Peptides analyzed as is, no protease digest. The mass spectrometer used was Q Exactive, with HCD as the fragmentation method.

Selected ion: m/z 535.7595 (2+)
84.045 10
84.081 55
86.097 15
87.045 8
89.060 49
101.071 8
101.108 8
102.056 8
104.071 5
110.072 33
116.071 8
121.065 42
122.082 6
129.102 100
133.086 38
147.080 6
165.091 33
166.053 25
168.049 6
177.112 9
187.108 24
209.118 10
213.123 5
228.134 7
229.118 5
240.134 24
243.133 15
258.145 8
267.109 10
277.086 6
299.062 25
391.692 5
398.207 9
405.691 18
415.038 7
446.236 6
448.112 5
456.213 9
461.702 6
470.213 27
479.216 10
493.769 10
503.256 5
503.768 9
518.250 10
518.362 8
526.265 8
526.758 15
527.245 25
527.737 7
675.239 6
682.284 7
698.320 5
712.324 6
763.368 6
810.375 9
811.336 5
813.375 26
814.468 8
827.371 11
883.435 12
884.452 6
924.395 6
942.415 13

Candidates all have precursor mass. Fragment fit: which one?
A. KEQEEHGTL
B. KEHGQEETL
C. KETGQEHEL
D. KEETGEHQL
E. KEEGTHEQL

Select C (KETGQEHEL).

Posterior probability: 99%
Labelled peaks: Imm-K-NH3 (84.081), Imm-H (110.072), b8++ (470.213), y7 (813.375), y4 (527.245), b2-H2O (240.134), b7++ (405.691), y2-H2O (243.133), Imm-L/I (86.097), precursor-H2O++ (526.758), y8 (942.415), Imm-E-H2O (84.045), y3 (398.207), b7 (810.375), Imm-Q (101.071), Imm-E (102.056), a1 (101.108), b2 (258.145), b5-H2O (526.265), y6 (712.324), b8-NH3++ (461.702), y8-H2O (924.395)